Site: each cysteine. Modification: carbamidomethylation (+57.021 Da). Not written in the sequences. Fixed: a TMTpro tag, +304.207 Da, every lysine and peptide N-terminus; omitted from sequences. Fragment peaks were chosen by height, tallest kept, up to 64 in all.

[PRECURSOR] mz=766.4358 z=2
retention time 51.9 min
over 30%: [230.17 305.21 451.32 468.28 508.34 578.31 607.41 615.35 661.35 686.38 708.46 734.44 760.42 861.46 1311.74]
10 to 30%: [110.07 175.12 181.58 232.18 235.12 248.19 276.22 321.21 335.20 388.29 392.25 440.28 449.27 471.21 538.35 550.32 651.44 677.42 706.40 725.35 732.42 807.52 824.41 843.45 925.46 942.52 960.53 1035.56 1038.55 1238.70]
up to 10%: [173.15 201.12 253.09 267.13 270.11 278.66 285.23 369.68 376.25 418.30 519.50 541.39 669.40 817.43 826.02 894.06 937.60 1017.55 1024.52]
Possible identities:
- SGEM(ox)VTVGK (confidence 0.99)
Molecular formula: C53[13C]14H116N12[15N]4O21S
Monoisotopic mass: 1530.8573 Da
Precursor error: -0.1 ppm
Explained intensity: 46%
Bond coverage: 8 of 8
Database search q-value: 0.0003
Observed mass: 1530.857 Da
Peak assignments: 451.32 -> y1, 508.34 -> y2, 607.41 -> y3, 708.46 -> y4, 807.52 -> y5, 392.25 -> b1, 449.27 -> b2, 578.31 -> b3, 725.35 -> b4, 824.41 -> b5, 925.46 -> b6, 1024.52 -> b7, 661.35 -> b4-CH4SO, 760.42 -> b5-CH4SO, 861.46 -> b6-CH4SO, 960.53 -> b7-CH4SO, 1017.55 -> b8-CH4SO, 550.32 -> a3, 734.44 -> parent-CH4SO++, 305.21 -> tag ion

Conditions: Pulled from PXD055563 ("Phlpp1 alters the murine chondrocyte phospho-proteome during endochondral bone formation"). The material is from Mus musculus. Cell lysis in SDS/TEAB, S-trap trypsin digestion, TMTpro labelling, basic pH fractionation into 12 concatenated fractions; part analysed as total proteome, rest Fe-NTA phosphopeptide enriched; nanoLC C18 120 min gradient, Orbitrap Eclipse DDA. Proteins were cut into peptides with trypsin.